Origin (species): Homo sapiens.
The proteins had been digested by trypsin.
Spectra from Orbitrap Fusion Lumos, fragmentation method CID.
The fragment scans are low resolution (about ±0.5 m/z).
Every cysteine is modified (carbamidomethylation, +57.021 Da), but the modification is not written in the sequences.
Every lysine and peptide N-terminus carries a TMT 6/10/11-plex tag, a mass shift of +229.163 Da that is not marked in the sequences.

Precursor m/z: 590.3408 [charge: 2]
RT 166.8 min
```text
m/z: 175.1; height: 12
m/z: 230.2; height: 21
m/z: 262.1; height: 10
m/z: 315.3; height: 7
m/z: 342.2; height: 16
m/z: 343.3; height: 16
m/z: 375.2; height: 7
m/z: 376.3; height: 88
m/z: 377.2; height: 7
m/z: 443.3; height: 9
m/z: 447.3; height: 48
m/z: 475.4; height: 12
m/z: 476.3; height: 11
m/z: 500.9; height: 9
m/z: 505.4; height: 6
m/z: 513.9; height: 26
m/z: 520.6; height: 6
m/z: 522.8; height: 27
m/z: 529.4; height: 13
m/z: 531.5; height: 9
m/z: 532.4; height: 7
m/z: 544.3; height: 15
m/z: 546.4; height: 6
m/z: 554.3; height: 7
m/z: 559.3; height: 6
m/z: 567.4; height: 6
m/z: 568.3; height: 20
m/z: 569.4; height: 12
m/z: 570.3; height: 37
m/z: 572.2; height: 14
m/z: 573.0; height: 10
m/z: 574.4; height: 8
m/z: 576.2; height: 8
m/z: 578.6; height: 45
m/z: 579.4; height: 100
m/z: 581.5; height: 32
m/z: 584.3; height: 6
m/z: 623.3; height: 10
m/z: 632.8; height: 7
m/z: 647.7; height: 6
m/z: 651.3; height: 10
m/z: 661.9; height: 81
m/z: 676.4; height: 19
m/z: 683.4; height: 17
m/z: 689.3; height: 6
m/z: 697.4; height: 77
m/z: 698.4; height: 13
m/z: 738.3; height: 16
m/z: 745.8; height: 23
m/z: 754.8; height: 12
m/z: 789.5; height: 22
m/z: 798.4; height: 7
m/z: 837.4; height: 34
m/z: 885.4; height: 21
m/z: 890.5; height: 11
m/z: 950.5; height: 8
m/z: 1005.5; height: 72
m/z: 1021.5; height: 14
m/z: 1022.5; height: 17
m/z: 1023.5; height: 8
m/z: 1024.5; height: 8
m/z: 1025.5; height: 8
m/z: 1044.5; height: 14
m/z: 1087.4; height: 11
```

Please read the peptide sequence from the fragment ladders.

From precursor m/z 590.3408 and charge 2+, the neutral mass comes to 1178.667 Da.

y ions: C-terminus first, starting mass water plus a proton (19.018):
y1 175.1: +156.1 = R
y(n) 651.3: +476.2 = a stretch that the mass alone does not identify
y(n) 837.4: +186.1 = W
Beyond the last y ion, up to the whole peptide (MH+): 342.3 = L/I with the terminal +229.16

Reading from the N-terminal end, the b series starts at a proton (1.007):
b1 343.3: +342.3 = L/I with the terminal +229.16
b2 529.4: +186.1 = W
b3 676.4: +147.0 = F
b4 789.5: +113.1 = L/I
b5 890.5: +101.0 = T
b6 1005.5: +115.0 = D
MH+ - H2O - last b ion: 156.2 = R

LWFLTDR, calculated mass 1178.665 Da, is the peptide that was matched. The steps do not tell L from I, so the letters chosen there are not shown by the ladders.

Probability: 0.95
Assignments:
175.1	y1
315.3	a1
343.3	b1
529.4	b2
581.5	precursor-H2O(2+)
651.3	y5
676.4	b3
789.5	b4
837.4	y6
890.5	b5
1005.5	b6